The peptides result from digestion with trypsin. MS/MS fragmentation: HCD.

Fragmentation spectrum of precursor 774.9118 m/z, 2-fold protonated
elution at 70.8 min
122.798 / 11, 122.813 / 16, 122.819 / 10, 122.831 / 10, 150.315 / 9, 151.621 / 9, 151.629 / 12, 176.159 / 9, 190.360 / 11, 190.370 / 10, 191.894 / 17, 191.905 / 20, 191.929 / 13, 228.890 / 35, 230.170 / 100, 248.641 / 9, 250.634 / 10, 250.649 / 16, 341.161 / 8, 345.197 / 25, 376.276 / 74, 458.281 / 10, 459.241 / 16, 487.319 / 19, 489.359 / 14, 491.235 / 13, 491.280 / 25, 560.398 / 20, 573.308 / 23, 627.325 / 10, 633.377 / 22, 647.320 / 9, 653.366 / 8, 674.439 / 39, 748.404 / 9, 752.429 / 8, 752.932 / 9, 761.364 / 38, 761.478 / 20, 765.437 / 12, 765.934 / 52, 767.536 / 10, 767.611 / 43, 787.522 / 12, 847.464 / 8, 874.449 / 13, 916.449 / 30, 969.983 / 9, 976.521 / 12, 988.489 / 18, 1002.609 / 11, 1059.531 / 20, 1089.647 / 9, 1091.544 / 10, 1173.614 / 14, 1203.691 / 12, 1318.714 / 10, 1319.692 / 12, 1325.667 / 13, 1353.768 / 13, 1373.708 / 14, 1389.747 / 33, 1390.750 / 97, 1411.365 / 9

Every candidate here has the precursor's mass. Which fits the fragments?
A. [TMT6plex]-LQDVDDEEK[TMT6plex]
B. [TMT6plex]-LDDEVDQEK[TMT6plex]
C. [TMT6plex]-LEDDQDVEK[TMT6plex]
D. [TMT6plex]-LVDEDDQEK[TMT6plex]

The peptide is [TMT6plex]-LDDEVDQEK[TMT6plex] (B). Counting the matched b and y ions gives 1 for A, 8 for B, 2 for C and 4 for D.

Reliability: 0.98
Assignments:
ion	m/z
intact tag	230.17
y1	376.28
b6	916.45
b3	573.31
y3	633.38
y6	976.52
b2	458.28
y7	1091.54
y4	748.40
Likely also present: [TMT6plex]-DNSTNINALK[TMT6plex], charge 2, m/z 774.44; its peaks: b2 459.24, y2 489.36, y3 560.40, b4 647.32, y4 674.44, b5 761.36, y5 787.52, b6 874.45, b7 988.49, y7 1002.61, b8 1059.53, y8 1089.65, y9 1203.69